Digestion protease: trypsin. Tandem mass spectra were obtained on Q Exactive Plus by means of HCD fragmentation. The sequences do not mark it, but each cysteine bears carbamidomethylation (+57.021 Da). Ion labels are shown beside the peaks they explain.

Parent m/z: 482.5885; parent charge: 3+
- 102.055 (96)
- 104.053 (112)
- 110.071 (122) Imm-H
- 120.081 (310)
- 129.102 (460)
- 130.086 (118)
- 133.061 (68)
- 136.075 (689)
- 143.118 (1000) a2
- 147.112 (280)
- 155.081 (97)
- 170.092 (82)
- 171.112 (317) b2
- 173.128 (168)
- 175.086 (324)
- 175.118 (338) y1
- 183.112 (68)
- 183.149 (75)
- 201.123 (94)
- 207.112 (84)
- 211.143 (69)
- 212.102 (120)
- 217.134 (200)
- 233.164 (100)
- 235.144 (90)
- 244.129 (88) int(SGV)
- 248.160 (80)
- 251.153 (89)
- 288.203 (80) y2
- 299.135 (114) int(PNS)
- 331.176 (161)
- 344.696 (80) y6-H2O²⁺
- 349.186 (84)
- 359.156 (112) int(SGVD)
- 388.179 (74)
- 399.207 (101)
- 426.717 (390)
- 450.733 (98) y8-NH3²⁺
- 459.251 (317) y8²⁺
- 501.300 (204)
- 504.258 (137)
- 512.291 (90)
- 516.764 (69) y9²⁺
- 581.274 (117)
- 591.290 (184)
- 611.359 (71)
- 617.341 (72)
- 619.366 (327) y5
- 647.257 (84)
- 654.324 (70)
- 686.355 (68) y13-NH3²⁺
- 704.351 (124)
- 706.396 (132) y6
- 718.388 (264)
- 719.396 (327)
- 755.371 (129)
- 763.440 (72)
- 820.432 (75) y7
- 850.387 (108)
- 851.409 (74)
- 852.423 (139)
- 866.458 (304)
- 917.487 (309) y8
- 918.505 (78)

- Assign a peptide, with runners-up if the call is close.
  GISGVDPNSPPHLR (prob. 0.99)